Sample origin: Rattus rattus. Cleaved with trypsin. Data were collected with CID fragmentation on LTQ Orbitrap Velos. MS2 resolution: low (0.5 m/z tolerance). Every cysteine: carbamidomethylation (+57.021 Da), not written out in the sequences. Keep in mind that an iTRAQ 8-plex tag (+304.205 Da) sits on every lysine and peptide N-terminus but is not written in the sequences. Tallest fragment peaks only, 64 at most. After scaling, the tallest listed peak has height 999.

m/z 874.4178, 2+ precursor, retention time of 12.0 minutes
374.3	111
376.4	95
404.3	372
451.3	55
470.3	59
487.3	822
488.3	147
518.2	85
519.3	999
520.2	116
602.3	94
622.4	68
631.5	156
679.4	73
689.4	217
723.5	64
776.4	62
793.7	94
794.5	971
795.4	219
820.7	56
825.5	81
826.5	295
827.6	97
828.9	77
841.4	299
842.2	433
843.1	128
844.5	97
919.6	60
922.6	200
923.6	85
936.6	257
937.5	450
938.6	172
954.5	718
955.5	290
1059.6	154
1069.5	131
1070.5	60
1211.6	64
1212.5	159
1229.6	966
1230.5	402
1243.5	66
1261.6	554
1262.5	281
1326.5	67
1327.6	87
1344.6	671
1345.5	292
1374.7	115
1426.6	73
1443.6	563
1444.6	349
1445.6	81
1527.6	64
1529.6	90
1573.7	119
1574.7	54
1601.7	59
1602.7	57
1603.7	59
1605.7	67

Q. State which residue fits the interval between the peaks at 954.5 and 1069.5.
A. Gap: 115.0 | Match: aspartate (D) | Residue mass: 115.0

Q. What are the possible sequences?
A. VDCDQHSDIAQR
How sure: 99%

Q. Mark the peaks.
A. 374.3 = y3; 376.4 = a1; 404.3 = b1; 470.3 = y4-NH3; 487.3 = y4; 488.3 = y4+i; 519.3 = b2; 520.2 = b2+i; 602.3 = y5; 631.5 = b8^2; 679.4 = b3; 689.4 = y6; 723.5 = b10^2; 776.4 = b4-H2O; 794.5 = b4; 795.4 = b4+i; 826.5 = y7; 827.6 = y7+i; 922.6 = b5; 923.6 = b5+i; 936.6 = y8-H2O; 937.5 = y8-NH3; 938.6 = y8-NH3+i; 954.5 = y8; 955.5 = y8+i; 1059.6 = b6; 1069.5 = y9; 1070.5 = y9+i; 1211.6 = y10-H2O; 1212.5 = y10-NH3; 1229.6 = y10; 1230.5 = y10+i; 1243.5 = b8-H2O; 1261.6 = b8; 1262.5 = b8+i; 1326.5 = y11-H2O; 1327.6 = y11-NH3; 1344.6 = y11; 1345.5 = y11+i; 1374.7 = b9; 1573.7 = b11; 1574.7 = b11+i

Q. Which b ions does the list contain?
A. b1, b2, b3, b4, b5, b6, b8, b9, b10 and b11.

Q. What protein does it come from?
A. Endoplasmic reticulum resident protein 44 (Erp44, A6KJF6, Rattus norvegicus), residues 90 to 101.